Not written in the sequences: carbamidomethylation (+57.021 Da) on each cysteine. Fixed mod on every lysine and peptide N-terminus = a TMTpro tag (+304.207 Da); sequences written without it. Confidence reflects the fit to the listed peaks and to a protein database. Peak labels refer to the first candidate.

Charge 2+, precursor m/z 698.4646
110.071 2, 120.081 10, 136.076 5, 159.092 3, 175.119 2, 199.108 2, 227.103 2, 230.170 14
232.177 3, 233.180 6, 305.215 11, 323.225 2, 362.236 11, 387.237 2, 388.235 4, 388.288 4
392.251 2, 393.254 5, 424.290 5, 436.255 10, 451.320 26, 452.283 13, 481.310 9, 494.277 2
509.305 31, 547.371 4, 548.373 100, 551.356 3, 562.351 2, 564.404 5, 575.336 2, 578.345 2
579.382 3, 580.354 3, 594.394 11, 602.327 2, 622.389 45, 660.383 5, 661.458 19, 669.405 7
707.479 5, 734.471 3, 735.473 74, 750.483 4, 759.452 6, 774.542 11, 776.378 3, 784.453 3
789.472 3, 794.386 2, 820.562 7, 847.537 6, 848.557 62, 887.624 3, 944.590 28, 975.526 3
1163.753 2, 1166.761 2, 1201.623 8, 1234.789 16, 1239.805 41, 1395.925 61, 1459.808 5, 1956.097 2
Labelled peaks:
mz,ion
451.320,y1 +K
548.373,y2 +P
661.458,y3 +L
774.542,y4 +L
887.624,y5 +I
362.236,b1 +G
509.305,b2 +F
622.389,b3 +I
735.473,b4 +L
848.557,b5 +L
481.310,a2
594.394,a3
707.479,a4
820.562,a5
1395.925,precursor
120.081,imm(F)
305.215,tag ion
Assignment: GFILLPK
Reliability: very strong, 99%
Formula: C56[13C]14H116N10[15N]4O14 | Monoisotopic mass: 1394.9147 Da | Matched intensity: 66% | Bonds covered: 6 of 6 | Protein match: Coronin-7 (Coro7, O35828)

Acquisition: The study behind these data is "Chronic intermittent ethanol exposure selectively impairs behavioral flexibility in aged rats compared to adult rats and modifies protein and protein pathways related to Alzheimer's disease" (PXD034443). The sample was taken from Rattus norvegicus. The sample: material: hippocampus; time: young adult (8 weeks old at start); tmt mix: ethanol gavage and water gavage rats; fraction: 3. The sample was digested using trypsin. Acquisition instrument: Q Exactive HF.